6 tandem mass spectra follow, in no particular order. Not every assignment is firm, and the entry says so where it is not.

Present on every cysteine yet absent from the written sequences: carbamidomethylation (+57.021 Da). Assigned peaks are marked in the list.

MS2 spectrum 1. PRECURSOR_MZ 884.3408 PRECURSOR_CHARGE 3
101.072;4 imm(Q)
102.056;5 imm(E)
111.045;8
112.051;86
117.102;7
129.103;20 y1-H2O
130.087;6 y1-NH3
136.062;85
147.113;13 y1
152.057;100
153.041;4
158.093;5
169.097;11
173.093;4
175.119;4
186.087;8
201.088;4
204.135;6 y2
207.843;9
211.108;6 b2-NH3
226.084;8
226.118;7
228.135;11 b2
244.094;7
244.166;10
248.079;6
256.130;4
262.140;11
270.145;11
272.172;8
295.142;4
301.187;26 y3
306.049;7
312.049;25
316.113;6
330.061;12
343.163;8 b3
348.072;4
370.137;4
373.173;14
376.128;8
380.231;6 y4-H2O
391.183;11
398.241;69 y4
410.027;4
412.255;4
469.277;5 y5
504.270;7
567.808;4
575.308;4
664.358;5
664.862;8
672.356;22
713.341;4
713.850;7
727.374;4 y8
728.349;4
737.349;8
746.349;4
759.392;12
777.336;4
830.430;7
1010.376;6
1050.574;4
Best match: VQDAEATETVS[+79.9663]DADDT[+79.9663]DSGNAPPGK with an M+1 precursor, very low, 20%; or VQDAEAT[+79.9663]ETVSDADDT[+79.9663]DSGNAPPGK with an M+1 precursor, very low, 20%; or VQDAEATET[+79.9663]VSDADDT[+79.9663]DSGNAPPGK with an M+1 precursor, very low, 15%; or VQDAEATETVSDADDT[+79.9663]DS[+79.9663]GNAPPGK with an M+1 precursor, very low, 10%
Measured neutral mass: 2650.001 Da (M+1 peak)

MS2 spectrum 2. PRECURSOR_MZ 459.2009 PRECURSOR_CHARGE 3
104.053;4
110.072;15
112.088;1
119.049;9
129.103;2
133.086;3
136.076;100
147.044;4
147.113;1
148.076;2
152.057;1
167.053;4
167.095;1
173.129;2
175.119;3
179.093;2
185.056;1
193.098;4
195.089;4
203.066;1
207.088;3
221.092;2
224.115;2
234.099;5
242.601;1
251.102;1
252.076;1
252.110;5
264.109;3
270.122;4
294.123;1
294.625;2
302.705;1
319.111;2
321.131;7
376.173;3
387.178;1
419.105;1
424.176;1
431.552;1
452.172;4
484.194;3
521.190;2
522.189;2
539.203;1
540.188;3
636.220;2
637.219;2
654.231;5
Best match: unidentified
Measured neutral mass: 1374.581 Da

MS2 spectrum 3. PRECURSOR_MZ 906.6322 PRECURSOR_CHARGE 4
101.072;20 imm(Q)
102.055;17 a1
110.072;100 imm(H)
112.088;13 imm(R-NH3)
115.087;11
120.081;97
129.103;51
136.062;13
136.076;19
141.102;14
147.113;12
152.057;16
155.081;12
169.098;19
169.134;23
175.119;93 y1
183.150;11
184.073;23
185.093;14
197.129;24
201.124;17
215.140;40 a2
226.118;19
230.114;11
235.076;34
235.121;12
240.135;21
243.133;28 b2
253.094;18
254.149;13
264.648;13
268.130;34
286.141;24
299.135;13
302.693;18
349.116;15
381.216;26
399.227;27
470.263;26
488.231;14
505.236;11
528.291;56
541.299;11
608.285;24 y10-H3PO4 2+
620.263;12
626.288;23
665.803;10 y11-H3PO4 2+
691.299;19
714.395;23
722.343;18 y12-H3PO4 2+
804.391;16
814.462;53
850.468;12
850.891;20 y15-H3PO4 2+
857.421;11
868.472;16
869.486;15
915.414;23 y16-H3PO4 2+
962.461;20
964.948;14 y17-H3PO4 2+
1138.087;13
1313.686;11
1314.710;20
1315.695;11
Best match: ELLHDEQEMHDAM[+15.9949]VEAGEIDS[+79.9663]EEEREALDR with an M+2 precursor, low, 45%; or ELLHDEQEM[+15.9949]HDAMVEAGEIDS[+79.9663]EEEREALDR with an M+2 precursor, low, 45%
From protein: Small nucleolar ribonucleoprotein complex subunit Utp14 (NCU07058, Q7S5V9); Measured neutral mass: 3622.500 Da (M+2 peak)

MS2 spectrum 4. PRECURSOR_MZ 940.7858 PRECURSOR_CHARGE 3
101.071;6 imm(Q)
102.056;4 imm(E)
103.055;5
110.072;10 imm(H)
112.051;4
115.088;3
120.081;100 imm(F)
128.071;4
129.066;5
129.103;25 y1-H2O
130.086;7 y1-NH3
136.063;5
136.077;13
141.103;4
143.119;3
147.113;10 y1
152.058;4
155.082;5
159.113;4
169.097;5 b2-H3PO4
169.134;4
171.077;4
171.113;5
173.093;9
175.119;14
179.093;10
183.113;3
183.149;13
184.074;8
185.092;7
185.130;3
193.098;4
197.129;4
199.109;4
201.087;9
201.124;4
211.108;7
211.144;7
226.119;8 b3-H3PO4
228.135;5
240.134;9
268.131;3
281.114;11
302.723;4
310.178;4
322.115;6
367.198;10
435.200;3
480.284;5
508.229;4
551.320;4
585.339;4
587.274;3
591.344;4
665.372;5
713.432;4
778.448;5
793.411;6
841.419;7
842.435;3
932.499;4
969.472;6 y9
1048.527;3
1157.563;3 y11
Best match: S[+79.9663]VGGPETRFPISPSGITSPTSSQQHGK with an M+1 precursor, very low, 35%; or SVGGPETRFPIS[+79.9663]PSGITSPTSSQQHGK with an M+1 precursor, very low, 10%; or SVGGPETRFPISPSGITS[+79.9663]PTSSQQHGK with an M+1 precursor, very low, 5%
Measured neutral mass: 2819.336 Da (M+1 peak)

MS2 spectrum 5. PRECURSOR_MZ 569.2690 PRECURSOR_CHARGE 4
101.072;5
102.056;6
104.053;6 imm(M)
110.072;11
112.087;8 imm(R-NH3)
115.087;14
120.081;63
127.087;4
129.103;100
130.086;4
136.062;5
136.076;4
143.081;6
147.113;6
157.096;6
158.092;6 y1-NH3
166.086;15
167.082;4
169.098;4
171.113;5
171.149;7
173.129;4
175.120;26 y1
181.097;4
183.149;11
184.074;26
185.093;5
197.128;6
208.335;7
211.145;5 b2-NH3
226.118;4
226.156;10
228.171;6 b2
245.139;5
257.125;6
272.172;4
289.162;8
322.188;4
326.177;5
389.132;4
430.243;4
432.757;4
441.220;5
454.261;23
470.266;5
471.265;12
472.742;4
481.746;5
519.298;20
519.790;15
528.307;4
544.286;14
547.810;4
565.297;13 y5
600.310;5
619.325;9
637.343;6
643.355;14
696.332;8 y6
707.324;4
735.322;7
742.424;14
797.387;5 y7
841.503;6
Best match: VKPKPMCPAS[+79.9663]PTTTMSTTTR with an M+2 precursor, moderate, 70%; or VKPKPMCPASPT[+79.9663]TTMSTTTR with an M+2 precursor, very low, 5%
Measured neutral mass: 2273.047 Da (M+2 peak)

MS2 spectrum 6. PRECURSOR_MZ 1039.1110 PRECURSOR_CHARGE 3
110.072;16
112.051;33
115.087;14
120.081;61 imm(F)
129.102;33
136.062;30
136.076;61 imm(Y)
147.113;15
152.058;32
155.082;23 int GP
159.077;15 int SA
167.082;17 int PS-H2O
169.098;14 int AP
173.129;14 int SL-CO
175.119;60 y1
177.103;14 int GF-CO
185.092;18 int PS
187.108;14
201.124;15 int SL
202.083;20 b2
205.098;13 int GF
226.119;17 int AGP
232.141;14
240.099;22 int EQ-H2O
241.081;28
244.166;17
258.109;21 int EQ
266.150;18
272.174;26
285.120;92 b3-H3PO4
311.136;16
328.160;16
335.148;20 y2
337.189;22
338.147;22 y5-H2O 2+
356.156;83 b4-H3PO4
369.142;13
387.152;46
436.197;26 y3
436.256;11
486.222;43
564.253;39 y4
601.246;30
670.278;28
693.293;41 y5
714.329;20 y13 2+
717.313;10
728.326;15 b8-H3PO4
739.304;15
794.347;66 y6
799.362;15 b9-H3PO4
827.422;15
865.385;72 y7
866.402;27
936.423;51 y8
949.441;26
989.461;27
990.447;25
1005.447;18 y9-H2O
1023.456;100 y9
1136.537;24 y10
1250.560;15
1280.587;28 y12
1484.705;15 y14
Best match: SNT[+79.9663]APSTSAGPSSANGYGFGSLSAATEQTCR with an M+1 precursor, very low, 20%; or SNTAPSTSAGPS[+79.9663]SANGYGFGSLSAATEQTCR with an M+1 precursor, very low, 20%; or SNTAPSTS[+79.9663]AGPSSANGYGFGSLSAATEQTCR with an M+1 precursor, very low, 15%; or SNTAPSTSAGPSS[+79.9663]ANGYGFGSLSAATEQTCR with an M+1 precursor, very low, 15%
Measured neutral mass: 3114.311 Da (M+1 peak)

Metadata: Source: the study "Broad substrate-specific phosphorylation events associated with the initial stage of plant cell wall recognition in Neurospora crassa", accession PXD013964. Sample organism: Neurospora crassa. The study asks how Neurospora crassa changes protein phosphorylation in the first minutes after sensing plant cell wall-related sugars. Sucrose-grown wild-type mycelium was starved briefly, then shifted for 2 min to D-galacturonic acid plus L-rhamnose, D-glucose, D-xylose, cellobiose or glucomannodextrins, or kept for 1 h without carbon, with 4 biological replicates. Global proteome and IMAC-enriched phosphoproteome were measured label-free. Peptides were produced with trypsin as the protease. Spectrometer: Q Exactive.